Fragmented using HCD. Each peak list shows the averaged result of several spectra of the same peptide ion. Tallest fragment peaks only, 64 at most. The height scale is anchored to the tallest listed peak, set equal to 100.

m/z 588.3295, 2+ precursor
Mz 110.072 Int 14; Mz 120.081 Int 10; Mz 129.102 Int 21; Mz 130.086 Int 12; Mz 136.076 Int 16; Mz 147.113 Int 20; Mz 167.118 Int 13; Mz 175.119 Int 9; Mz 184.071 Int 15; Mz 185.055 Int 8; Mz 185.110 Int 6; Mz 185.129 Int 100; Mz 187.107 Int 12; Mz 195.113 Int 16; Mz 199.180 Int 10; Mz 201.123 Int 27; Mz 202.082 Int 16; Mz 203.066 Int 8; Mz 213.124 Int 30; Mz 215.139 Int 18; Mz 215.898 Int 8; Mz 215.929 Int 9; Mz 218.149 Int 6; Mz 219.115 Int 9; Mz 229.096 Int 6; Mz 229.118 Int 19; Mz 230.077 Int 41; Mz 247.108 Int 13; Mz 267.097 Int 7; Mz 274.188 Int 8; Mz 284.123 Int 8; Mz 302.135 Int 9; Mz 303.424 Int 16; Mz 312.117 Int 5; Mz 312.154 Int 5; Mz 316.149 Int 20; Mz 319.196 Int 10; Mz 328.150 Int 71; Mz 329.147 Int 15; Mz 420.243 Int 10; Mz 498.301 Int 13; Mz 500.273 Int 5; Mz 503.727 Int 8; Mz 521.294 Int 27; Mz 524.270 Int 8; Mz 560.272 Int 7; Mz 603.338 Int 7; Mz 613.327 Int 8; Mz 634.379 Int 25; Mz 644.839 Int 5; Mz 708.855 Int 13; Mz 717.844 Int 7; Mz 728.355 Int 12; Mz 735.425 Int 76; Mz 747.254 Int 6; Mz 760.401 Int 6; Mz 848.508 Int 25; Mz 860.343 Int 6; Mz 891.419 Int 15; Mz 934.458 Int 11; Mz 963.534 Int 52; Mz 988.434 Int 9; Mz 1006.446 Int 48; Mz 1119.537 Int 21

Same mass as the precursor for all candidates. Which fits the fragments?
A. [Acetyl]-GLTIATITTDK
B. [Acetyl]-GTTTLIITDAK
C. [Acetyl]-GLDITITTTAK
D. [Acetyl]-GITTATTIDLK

The answer is C, [Acetyl]-GLDITITTTAK. Matched ions (b and y): 4 for A, 3 for B, 11 for C and 3 for D.

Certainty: very high
Assignments: 185.129 a2, 735.425 y7, 328.150 b3, 963.534 y9, 213.124 b2, 201.123 y2-NH3, 521.294 y5, 634.379 y6, 848.508 y8, 129.102 y1-H2O, 147.113 y1, 229.118 internal-LD, 215.139 internal-IT, 195.113 b2-H2O, 329.147 b3 iso1, 130.086 y1-NH3, 420.243 y4, 319.196 y3, 524.270 b5-H2O, 218.149 y2